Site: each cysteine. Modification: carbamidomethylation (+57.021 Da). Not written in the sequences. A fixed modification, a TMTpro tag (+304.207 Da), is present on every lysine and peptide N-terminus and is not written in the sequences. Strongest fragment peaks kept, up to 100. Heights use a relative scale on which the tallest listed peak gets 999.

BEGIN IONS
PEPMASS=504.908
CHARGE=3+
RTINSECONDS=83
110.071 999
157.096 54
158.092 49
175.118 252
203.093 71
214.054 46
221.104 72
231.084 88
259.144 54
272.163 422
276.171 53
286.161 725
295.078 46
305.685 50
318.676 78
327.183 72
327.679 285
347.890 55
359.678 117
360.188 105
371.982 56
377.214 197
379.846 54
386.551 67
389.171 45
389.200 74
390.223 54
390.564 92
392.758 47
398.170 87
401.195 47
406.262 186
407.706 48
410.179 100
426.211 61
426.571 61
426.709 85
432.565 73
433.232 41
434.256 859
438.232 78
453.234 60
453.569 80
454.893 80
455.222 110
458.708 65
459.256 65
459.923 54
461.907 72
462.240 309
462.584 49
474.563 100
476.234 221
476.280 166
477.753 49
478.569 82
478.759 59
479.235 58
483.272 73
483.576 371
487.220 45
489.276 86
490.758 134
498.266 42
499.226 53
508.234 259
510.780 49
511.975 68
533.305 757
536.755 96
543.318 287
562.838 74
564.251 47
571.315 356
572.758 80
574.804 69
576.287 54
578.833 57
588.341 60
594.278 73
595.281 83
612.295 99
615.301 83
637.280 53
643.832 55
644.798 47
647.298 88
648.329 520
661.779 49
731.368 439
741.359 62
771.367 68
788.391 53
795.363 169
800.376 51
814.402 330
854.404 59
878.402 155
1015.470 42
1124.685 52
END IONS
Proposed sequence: EHM(+15.99)M(+15.99)DGVTTR, probability 0.99
Mods: oxidation on M3 and oxidation on M4
Formula: C54[13C]7H102N16[15N]2O22S2
Monoisotopic mass: 1511.7033 Da
Bonds covered: 8 of 9
Protein's organism: Homo sapiens
Fragment ions: H immonium 110.071, b1 434.256, y5 533.305, b2++ 286.161, y6 648.329, y7-CH4SO 731.368, p-CH4SO+++ 483.576, b2 571.315, a2 543.318, y1 175.118, y3 377.214, a1 406.262, y7 795.363, y4 476.280, y8-CH4SO 878.402, b3++ 359.678, y3-NH3 360.188, y4-NH3 459.256, int(GV) 157.096, p-NH3+++ 499.226, y1-NH3 158.092, int(M(+15.99)M(+15.99)) 295.078

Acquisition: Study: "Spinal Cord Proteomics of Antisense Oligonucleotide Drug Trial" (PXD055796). Sample source (organism): Homo sapiens. Proteins were cut into peptides with trypsin. Fragmentation was carried out by HCD, with Orbitrap Astral as the instrument.